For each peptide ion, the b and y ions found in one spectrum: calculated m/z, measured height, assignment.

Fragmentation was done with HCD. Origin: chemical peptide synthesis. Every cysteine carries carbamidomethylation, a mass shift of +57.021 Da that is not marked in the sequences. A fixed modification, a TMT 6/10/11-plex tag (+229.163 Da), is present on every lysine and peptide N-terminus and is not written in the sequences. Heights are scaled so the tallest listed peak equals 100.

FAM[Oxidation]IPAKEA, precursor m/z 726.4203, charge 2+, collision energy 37
* 1233.7429	12 (b7+)
* 1075.6019	2 (y8+)
* 1004.5648	2 (y7+)
* 857.5294	11 (y6+)
* 744.4453	100 (y5+)
* 708.3952	14 (b4+)
* 681.8964	6 (b8++)
* 647.3926	7 (y4+)
* 617.3751	7 (b7++)
* 595.3112	26 (b3+)
* 576.3555	14 (y3+)
* 448.2757	43 (b2+)
* 377.2386	54 (b1+)
* 372.7263	3 (y5++)

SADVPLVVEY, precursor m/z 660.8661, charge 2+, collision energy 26
* 1139.6510	4 (b9+)
* 1010.6083	46 (b8+)
* 911.5400	100 (b7+)
* 812.4716	99 (b6+)
* 719.3974	3 (y6+)
* 699.3875	2 (b5+)
* 602.3347	43 (b4+)
* 509.2606	1 (y4+)
* 503.2663	10 (b3+)
* 410.1922	6 (y3+)
* 311.1237	9 (y2+)
* 182.0812	6 (y1+)

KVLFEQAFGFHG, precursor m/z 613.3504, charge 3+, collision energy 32
* 1274.7872	2 (b7+)
* 1203.7501	1 (b6+)
* 1075.6915	3 (b5+)
* 1039.4633	2 (y9+)
* 946.6490	2 (b4+)
* 892.3948	1 (y8+)
* 813.4764	21 (b10++)
* 739.9422	100 (b9++)
* 711.4315	27 (b8++)
* 686.4965	1 (b2+)
* 637.8973	77 (b7++)
* 635.2936	3 (y6+)
* 602.3787	55 (b6++)
* 587.4281	2 (b1+)
* 564.2565	4 (y5+)
* 538.3494	17 (b5++)
* 473.8281	10 (b4++)
* 417.1881	7 (y4+)
* 400.2939	17 (b3++)
* 360.1666	6 (y3+)
* 343.7519	10 (b2++)
* 294.2177	5 (b1++)
* 213.0982	70 (y2+)

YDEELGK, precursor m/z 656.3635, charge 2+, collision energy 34
* 919.4934	59 (y6+)
* 879.4297	38 (b5+)
* 804.4664	81 (y5+)
* 766.3456	56 (b4+)
* 675.4238	42 (y4+)
* 637.3031	33 (b3+)
* 546.3813	53 (y3+)
* 508.2605	100 (b2+)
* 433.2972	54 (y2+)
* 393.2336	33 (b1+)
* 376.2757	86 (y1+)

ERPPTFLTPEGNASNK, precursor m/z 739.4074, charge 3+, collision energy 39
* 1171.6672	18 (b8+)
* 1146.5952	7 (y9+)
* 1070.6196	12 (b7+)
* 1045.5476	55 (y8+)
* 957.5355	13 (b6+)
* 948.4948	19 (y7+)
* 863.9517	4 (b14++)
* 851.4541	3 (y14++)
* 819.4522	51 (y6+)
* 810.4671	4 (b5+)
* 784.9172	22 (b12++)
* 762.4307	16 (y5+)
* 727.8957	11 (b11++)
* 699.3849	17 (b10++)
* 648.3878	39 (y4+)
* 634.8636	3 (b9++)
* 586.3373	42 (b8++)
* 577.3507	100 (y3+)
* 573.8013	2 (y9++)
* 535.8134	37 (b7++)
* 523.2774	22 (y8++)
* 515.3139	27 (b2+)
* 490.3187	41 (y2+)
* 479.2714	40 (b6++)
* 405.7372	10 (b5++)
* 376.2757	43 (y1+)
* 359.2128	11 (b1+)

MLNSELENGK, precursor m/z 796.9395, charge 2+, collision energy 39
* 1232.6685	13 (y9+)
* 1217.6034	5 (b9+)
* 1160.5819	11 (b8+)
* 1119.5844	20 (y8+)
* 1046.5389	22 (b7+)
* 1005.5414	19 (y7+)
* 918.5094	17 (y6+)
* 917.4964	23 (b6+)
* 804.4123	62 (b5+)
* 789.4668	28 (y5+)
* 676.3827	36 (y4+)
* 675.3697	21 (b4+)
* 588.3377	38 (b3+)
* 547.3401	50 (y3+)
* 474.2948	45 (b2+)
* 433.2972	46 (y2+)
* 376.2757	29 (y1+)
* 361.2107	100 (b1+)

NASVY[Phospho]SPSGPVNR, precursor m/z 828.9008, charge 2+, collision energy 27
* 1482.6827	22 (b12+)
* 1368.6398	11 (b11+)
* 1313.5885	20 (y12+)
* 1242.5514	44 (y11+)
* 1172.5187	15 (b9+)
* 1155.5194	25 (y10+)
* 1115.4972	21 (b8+)
* 1056.4510	38 (y9+)
* 931.4124	29 (b6+)
* 844.3804	27 (b5+)
* 813.4213	29 (y8+)
* 726.3893	43 (y7+)
* 601.3507	45 (b4+)
* 542.3045	80 (y5+)
* 502.2823	46 (b3+)
* 485.2831	41 (y4+)
* 415.2502	100 (b2+)
* 344.2131	79 (b1+)
* 289.1619	30 (y2+)
* 175.1190	54 (y1+)

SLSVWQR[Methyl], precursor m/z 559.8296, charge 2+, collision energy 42
* 930.5247	5 (b6+)
* 802.4570	21 (y6+)
* 689.3729	11 (y5+)
* 616.3867	76 (b4+)
* 602.3409	5 (y4+)
* 517.3184	97 (b3+)
* 503.2725	7 (y3+)
* 430.2863	28 (b2+)
* 345.1901	2 (y5++)
* 317.2022	42 (b1+)
* 189.1346	100 (y1+)

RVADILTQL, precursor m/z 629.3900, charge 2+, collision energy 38
* 1126.6782	1 (b8+)
* 998.6196	6 (b7+)
* 897.5719	12 (b6+)
* 784.4879	14 (b5+)
* 671.4038	31 (b4+)
* 563.8427	17 (b8++)
* 556.3768	2 (b3+)
* 499.8134	22 (b7++)
* 449.2896	33 (b6++)
* 392.7476	23 (b5++)
* 386.2713	5 (b1+)
* 361.2082	5 (y3+)
* 336.2055	100 (b4++)
* 260.1605	8 (y2+)
* 132.1019	5 (y1+)

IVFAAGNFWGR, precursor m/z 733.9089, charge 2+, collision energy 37
* 1292.6989	8 (b10+)
* 1235.6775	1 (b9+)
* 1124.5636	72 (y10+)
* 1049.5981	18 (b8+)
* 1025.4951	53 (y9+)
* 902.5297	40 (b7+)
* 878.4268	27 (y8+)
* 807.3896	18 (y7+)
* 788.4868	18 (b6+)
* 736.3525	12 (y6+)
* 731.4653	17 (b5+)
* 679.3311	4 (y5+)
* 660.4282	33 (b4+)
* 589.3911	31 (b3+)
* 565.2881	6 (y4+)
* 442.3227	54 (b2+)
* 418.2197	10 (y3+)
* 343.2543	100 (b1+)
* 232.1404	8 (y2+)
* 175.1190	28 (y1+)

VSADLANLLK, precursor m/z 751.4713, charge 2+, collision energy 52
* 900.4988	6 (b7+)
* 786.4559	11 (b6+)
* 715.4188	18 (b5+)
* 602.4438	4 (y3+)
* 602.3347	100 (b4+)
* 489.3598	10 (y2+)
* 487.3078	12 (b3+)
* 416.2707	32 (b2+)
* 376.2757	30 (y1+)
* 329.2386	54 (b1+)

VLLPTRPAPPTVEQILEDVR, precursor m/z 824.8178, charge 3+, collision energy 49
* 1563.8376	2 (y14+)
* 1395.7478	3 (y12+)
* 1298.6951	3 (y11+)
* 1201.6423	2 (y10+)
* 1100.5946	2 (y9+)
* 1001.5262	3 (y8+)
* 872.4836	4 (y7+)
* 865.0141	1 (b14++)
* 800.9849	4 (b13++)
* 753.5072	3 (b5+)
* 744.4250	2 (y6+)
* 736.4636	2 (b12++)
* 686.9293	7 (b11++)
* 652.4595	1 (b4+)
* 631.3409	3 (y5+)
* 587.8791	2 (b9++)
* 555.4067	44 (b3+)
* 539.3527	7 (b8++)
* 518.2569	1 (y4+)
* 455.3078	2 (b6++)
* 442.3227	61 (b2+)
* 389.2143	5 (y3+)
* 329.2386	47 (b1+)
* 274.1874	100 (y2+)
* 195.1108	4 (y3++)
* 175.1190	57 (y1+)

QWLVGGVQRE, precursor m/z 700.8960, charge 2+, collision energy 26
* 1097.6305	8 (b8+)
* 1043.5632	37 (y9+)
* 969.5719	17 (b7+)
* 870.5035	12 (b6+)
* 857.4839	19 (y8+)
* 813.4821	11 (b5+)
* 756.4606	46 (b4+)
* 744.3999	30 (y7+)
* 657.3922	41 (b3+)
* 645.3315	39 (y6+)
* 627.3694	61 (b9++)
* 588.3100	7 (y5+)
* 544.3081	35 (b2+)
* 531.2885	4 (y4+)
* 432.2201	6 (y3+)
* 358.2288	100 (b1+)
* 304.1616	8 (y2+)
* 148.0604	2 (y1+)